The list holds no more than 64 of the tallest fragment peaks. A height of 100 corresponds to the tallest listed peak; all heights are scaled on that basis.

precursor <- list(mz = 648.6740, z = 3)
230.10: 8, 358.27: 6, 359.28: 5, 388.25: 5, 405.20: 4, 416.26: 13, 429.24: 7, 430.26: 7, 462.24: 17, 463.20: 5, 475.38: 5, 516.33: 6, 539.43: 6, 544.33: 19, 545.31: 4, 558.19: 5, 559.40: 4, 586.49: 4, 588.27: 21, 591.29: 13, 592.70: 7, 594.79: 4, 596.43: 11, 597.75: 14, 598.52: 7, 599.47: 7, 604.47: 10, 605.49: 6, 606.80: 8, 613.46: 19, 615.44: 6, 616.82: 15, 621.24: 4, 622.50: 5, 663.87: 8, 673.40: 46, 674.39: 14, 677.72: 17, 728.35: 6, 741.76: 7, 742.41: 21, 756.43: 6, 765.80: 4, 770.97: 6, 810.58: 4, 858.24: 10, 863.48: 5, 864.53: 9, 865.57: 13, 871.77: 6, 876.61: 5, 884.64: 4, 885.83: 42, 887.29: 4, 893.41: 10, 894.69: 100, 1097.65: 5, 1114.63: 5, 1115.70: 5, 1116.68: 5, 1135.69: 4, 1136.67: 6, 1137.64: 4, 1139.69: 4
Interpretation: [+229.1629]-GEQEPPK[+229.1629]EEGTER
Probability correct: 0.98
Chemical formula: C76[13C]8H136N20[15N]2O30
Calculated mass: 1943.0002 Da
Share of listed intensity explained: 34%
Bond coverage: 9 of 12
Protein: C3H1-type domain-containing protein (PECAL_4P20350, A0A8J2SQ88)
Protein positions: 2-14
Order taken from the database: G1-E2, K7-E8, T11-E12
Fragment matches:
230.10: 8 unknown, 358.27: 6 unknown, 359.28: 5 unknown, 388.25: 5 unknown, 405.20: 4 y3, 416.26: 13 b2, 429.24: 7 unknown, 430.26: 7 unknown, 462.24: 17 y4, 463.20: 5 y4 isotope, 475.38: 5 unknown, 516.33: 6 a3, 539.43: 6 y7++, 544.33: 19 b3, 545.31: 4 b3 isotope, 558.19: 5 unknown, 559.40: 4 unknown, 586.49: 4 unknown, 588.27: 21 y8++, 591.29: 13 y5, 592.70: 7 unknown, 594.79: 4 unknown, 596.43: 11 unknown, 597.75: 14 unknown, 598.52: 7 unknown, 599.47: 7 unknown, 604.47: 10 unknown, 605.49: 6 unknown, 606.80: 8 unknown, 613.46: 19 unknown, 615.44: 6 unknown, 616.82: 15 unknown, 621.24: 4 unknown, 622.50: 5 unknown, 663.87: 8 unknown, 673.40: 46 b4, 674.39: 14 b4 isotope, 677.72: 17 b8++, 728.35: 6 unknown, 741.76: 7 unknown, 742.41: 21 unknown, 756.43: 6 unknown, 765.80: 4 unknown, 770.97: 6 unknown, 810.58: 4 unknown, 858.24: 10 unknown, 863.48: 5 unknown, 864.53: 9 unknown, 865.57: 13 unknown, 871.77: 6 unknown, 876.61: 5 unknown, 884.64: 4 unknown, 885.83: 42 b12++, 887.29: 4 unknown, 893.41: 10 unknown, 894.69: 100 unknown, 1097.65: 5 unknown, 1114.63: 5 unknown, 1115.70: 5 unknown, 1116.68: 5 unknown, 1135.69: 4 unknown, 1136.67: 6 unknown, 1137.64: 4 unknown, 1139.69: 4 unknown

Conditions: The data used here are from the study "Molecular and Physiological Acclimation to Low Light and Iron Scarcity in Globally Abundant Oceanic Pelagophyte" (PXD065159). Sample: Pelagomonas calceolata. Sample details: strain: CCMP1756; material: cells; medium: Aquil synthetic seawater; mixed conditions: iron replete, deplete and resupply at high and low light, day and night, plus pooled reference; fraction: 3. Digestion enzyme: trypsin. Acquisition: CID on LTQ Orbitrap Velos. Fragments were measured at unit resolution, so match them within 0.5 m/z.